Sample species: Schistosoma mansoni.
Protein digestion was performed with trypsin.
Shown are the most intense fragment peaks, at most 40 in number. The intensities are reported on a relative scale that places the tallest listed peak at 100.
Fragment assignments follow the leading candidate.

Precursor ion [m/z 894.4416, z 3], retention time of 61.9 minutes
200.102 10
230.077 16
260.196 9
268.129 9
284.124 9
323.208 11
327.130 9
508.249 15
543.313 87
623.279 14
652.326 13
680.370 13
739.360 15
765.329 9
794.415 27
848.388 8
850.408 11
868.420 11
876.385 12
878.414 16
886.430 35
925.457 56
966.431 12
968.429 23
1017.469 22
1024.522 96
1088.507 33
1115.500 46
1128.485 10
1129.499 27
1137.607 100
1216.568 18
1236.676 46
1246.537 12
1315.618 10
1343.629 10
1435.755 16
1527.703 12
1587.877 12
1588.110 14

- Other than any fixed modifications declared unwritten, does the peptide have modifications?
  No, there is none to report.

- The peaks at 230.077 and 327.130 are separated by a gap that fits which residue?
  Difference 97.053, in line with proline (P) (residue mass 97.053).

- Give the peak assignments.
    260.196 y2
  543.313 y5
  680.370 y6
  794.415 y7
  925.457 y8
  1024.522 y9
  1137.607 y10
  1236.676 y11
  230.077 b2
  327.130 b3
  968.429 b9
  1115.500 b10
  1246.537 b11
  268.129 b5-NH3++
  200.102 int AQ
  284.124 int PGE
  323.208 int PPK
  652.326 int PPKEAE

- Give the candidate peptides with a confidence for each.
  NDPPKEAESFMAQVIVMNHPGEIK (prob. 0.99)